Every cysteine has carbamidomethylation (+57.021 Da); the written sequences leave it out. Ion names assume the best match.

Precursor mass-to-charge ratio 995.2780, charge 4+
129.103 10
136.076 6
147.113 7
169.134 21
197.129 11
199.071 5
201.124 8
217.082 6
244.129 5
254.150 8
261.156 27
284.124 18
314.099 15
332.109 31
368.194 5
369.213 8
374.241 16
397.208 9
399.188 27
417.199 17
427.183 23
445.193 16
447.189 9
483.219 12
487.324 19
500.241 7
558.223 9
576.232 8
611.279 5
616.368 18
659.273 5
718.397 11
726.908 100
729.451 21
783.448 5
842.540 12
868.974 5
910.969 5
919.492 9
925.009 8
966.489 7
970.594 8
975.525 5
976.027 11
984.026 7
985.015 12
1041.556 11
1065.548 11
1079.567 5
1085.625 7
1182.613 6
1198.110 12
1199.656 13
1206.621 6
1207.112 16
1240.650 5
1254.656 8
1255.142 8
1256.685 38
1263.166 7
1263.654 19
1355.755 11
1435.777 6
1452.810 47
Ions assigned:
ion	m/z
y1 +K	147.113
y2 +N	261.156
y3 +L	374.241
y4 +L	487.324
y5 +E	616.368
y6 +L	729.451
y7 +L	842.540
y8 +Q	970.594
y9 +D	1085.625
y10 +N	1199.656
y11 +G	1256.685
y12 +V	1355.755
y13 +P	1452.810
y13^2	726.908
y14^2 +I	783.448
y17^2 +PAD	925.009
b2 +ES	217.082
b3 +D	332.109
b4 +I	445.193
b5 +M	576.232
b19^2	1065.548
b22^2 +PAD	1207.112
b23^2 +I	1263.654
y1-H2O	129.103
y2-NH3	244.129
y13-NH3	1435.777
y13-NH3^2	718.397
b2-H2O	199.071
b3-H2O	314.099
b4-H2O	427.183
b5-H2O	558.223
b6-H2O	659.273
b23-NH3^2	1255.142
a4	417.199
int(PV-CO)	169.134
int(PV)	197.129
int(PVG)	254.150
int(PAD)	284.124
int(PVGN)	368.194
int(PADI)	397.208
int(SDIM)	447.189
int(PVGND)	483.219
int(PVGNDQ)	611.279
immonium Y	136.076
Rank 1: ESDIMTTN(deam)GVIHVVDKLLYPADIPVGNDQLLELLNK [80%]; else another sequence or form [20%]
Precursor neutral mass: 3977.083 Da

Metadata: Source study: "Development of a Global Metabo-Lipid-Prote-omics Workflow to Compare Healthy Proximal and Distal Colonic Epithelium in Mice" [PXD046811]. The sample comes from Mus musculus. Conditions of this sample: genotype: wild type; health: healthy. Cleavage enzyme: trypsin. Setup: Q Exactive HF-X, HCD.